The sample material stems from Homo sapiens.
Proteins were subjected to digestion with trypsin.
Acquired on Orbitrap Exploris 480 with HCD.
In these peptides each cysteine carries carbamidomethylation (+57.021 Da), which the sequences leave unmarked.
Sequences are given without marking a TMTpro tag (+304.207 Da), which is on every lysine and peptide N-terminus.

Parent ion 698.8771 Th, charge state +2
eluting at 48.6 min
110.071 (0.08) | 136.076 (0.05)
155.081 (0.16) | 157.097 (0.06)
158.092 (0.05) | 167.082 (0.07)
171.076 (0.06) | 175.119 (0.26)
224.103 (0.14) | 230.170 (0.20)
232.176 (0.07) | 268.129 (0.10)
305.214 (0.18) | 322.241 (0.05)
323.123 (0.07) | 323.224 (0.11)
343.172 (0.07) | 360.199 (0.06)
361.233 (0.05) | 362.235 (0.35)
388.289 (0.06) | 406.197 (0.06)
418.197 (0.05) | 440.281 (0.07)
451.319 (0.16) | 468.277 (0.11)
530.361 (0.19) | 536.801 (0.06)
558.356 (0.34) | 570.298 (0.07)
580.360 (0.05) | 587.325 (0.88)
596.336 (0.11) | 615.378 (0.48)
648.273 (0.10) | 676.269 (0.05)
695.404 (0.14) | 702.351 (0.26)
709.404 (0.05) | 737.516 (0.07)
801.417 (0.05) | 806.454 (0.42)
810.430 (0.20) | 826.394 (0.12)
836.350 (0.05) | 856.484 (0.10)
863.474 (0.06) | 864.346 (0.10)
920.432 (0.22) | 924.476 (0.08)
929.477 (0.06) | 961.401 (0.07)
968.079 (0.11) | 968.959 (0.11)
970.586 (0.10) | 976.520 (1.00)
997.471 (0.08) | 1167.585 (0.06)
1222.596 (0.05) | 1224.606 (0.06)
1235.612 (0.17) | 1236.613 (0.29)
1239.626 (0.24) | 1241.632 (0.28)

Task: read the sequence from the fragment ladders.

Precursor record: m/z 698.8771 | charge 2+ | neutral mass 1395.740 Da.

y ladder, read from the C-terminal end, beginning with water plus a proton (19.018):
y1 175.119: +156.101 = R
y3 360.199: +185.080 = a gap (could be A + N, or G + Q, in either order)
y5 587.325: +227.126 = a gap (could be A + R, or L/I + N, or Q + V, in either order)
y6 702.351: +115.026 = a mass that would fit D
y7 801.417: +99.066 = V
y8 929.477: +128.060 = Q
Step from the last y ion to MH+: 467.27 = Y with the terminal +304.21

With a proton (1.007) as the starting point, the b ladder from the N-terminus reads:
b1 468.277: +467.270 = Y with the terminal +304.21
b2 596.336: +128.059 = Q
b3 695.404: +99.068 = V
b4 810.430: +115.026 = a mass that would fit D
b5 924.476: +114.046 = N

Given the precursor mass, the b ion at 924.476 and the y ion at 360.199 break bonds that are 113.08 apart: L/I

Result: YQV<gap 115.026>NL<gap 185.080>R, incomplete where a mass is shown. Each L may be isoleucine.

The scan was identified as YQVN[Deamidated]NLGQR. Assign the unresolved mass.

115.026 = N[Deamidated] (calculated 115.027)
185.080 = GQ (calculated 185.080)
Peptide mass: 1395.743 Da (calculated).

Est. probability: 99%
Matched peaks: 175.119 (y1); 360.199 (y3); 587.325 (y5); 702.351 (y6); 801.417 (y7); 929.477 (y8); 468.277 (b1); 596.336 (b2); 695.404 (b3); 810.430 (b4); 924.476 (b5); 158.092 (y1-NH3); 343.172 (y3-NH3); 570.298 (y5-NH3); 440.281 (a1); 136.076 (immonium Y); 305.214 (cleaved tag)